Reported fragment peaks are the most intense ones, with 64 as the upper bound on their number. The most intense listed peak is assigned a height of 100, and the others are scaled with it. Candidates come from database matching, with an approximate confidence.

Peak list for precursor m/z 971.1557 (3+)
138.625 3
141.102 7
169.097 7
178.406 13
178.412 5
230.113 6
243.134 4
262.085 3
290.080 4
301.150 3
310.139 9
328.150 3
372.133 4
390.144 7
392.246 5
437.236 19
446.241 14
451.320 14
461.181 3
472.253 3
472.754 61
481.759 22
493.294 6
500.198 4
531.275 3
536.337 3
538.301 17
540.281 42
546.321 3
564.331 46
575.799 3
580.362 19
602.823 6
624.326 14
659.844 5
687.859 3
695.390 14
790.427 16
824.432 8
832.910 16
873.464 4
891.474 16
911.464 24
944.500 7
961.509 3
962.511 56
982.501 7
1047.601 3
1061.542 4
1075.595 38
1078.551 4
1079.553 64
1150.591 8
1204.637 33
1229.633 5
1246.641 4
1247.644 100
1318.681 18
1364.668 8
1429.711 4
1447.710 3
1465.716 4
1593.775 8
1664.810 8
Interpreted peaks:
AP-CO internal	141.10
AP internal	169.10
TQ internal	230.11
IE internal	243.13
C(cam)T internal	262.09
EC(cam) internal	290.08
TQA internal	301.15
PET-H2O internal	310.14
PET internal	328.15
C(cam)TQ-H2O internal	372.13
C(cam)TQ internal	390.14
b1	392.25
y1	451.32
C(cam)TQA internal	461.18
b2	493.29
PASED internal	500.20
y7-H2O(2+)	531.28
a3	536.34
y7(2+)	540.28
b3-H2O	546.32
b3	564.33
y8(2+)	575.80
y2	580.36
y9(2+)	624.33
y10(2+)	659.84
y3	695.39
b5	790.43
y4	824.43
b6-H2O	873.46
b6	891.47
y5	911.46
b7-H2O	944.50
b7	962.51
y6	982.50
a8	1047.60
y7-H2O	1061.54
b8	1075.60
y7	1079.55
y8	1150.59
b9	1204.64
y9-H2O	1229.63
y9	1247.64
y10	1318.68
b10	1364.67
y11-NH3	1429.71
b11-H2O	1447.71
b11	1465.72
b12	1593.78
b13	1664.81
Rank 1: (tmtpro)-STAPETAIEC(cam)TQAPAPASEDEK(tmtpro)
Match confidence: 99%
Close rivals: none close
Monoisotopic mass: 2910.4414 Da | Error: +1.3 ppm | Explained intensity: 78% | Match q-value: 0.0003 | Protein: Chromodomain-helicase-DNA-binding protein 4 (CHD4, Q14839) | Neutral mass: 2910.445 Da | Order not shown by the fragments: P4-E5

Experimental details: The sample was sourced from Homo sapiens. Experimental condition: strain: HCT116; material: cell lysate; extract: soluble fraction after 48-58 °C heat gradient; multiplexed treatments: water control, O-acetyl-ADP-ribose, ADP-ribose, nicotinamide, NAD, AMP (1 mM each). Protein cleavage by trypsin. The measurements used Orbitrap Fusion Lumos as the mass spectrometer and HCD for fragmentation.